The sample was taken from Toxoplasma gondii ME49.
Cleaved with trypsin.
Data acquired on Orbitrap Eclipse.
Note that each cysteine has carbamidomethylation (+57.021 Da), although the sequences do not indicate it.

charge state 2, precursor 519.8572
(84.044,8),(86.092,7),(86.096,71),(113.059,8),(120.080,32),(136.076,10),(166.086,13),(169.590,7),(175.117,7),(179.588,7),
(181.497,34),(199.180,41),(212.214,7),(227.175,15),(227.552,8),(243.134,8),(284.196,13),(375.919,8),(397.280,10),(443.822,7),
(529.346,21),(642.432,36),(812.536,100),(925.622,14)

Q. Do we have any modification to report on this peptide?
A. No modification to report.

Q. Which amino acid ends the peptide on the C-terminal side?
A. Residue: arginine (R).

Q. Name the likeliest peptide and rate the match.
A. LLGLLALGLR (prob. 99%)

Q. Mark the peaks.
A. 812.536 [y8] | 86.096 [L/I immonium] | 199.180 [a2] | 642.432 [y6] | 529.346 [y5] | 227.175 [b2] | 925.622 [y9] | 284.196 [b3] | 397.280 [b4] | 175.117 [y1]

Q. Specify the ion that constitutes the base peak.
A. m/z 812.536 is due to y8, that is, the last 8 residues (GLLALGLR), charge 1+.

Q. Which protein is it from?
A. Nucleoporin FG repeat region protein (TGME49_313430, S8EXW7), residues 4835 to 4844.

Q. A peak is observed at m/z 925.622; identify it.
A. Identity of m/z 925.622: y9 - the last 9 residues (LGLLALGLR), charge 1+.

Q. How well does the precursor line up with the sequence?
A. m/z calculated: 519.8553. Resulting error: +3.6 ppm.